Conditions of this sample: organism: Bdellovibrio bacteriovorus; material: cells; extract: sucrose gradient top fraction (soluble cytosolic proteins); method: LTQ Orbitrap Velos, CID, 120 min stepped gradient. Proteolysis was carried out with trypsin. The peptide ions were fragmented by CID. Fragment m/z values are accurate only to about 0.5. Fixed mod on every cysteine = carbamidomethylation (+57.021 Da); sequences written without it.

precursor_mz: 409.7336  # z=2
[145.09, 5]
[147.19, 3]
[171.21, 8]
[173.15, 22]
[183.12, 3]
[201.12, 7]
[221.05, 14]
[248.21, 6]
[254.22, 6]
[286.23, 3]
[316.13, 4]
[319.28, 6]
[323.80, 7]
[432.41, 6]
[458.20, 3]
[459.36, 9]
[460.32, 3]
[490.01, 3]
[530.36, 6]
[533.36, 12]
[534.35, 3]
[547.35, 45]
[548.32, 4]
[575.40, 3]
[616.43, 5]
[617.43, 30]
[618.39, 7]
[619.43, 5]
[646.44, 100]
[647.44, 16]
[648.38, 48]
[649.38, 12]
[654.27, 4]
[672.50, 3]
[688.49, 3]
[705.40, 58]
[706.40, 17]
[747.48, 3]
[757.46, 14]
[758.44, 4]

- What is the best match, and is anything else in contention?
  ATVDIATK - secure, 99%

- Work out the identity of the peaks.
  147.19 y1+, 248.21 y2+, 319.28 y3+, 432.41 y4+, 547.35 y5+, 646.44 y6+, 323.80 y6++, 747.48 y7+, 173.15 b2+, 672.50 b7+, 530.36 y5-NH3+, 254.22 b3-H2O+, 145.09 a2+, 548.32 y5+ 13C, 647.44 y6+ 13C

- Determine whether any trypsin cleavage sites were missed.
  The peptide contains none.

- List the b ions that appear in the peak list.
  b2 and b7.

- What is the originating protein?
  Chemotaxis protein (B9G79_03905, A0A1Z3N5K8, Bdellovibrio bacteriovorus), residues 52 to 59.

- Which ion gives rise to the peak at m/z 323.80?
  The peak at m/z 323.80 is y6++: the last 6 residues (VDIATK), charge 2+.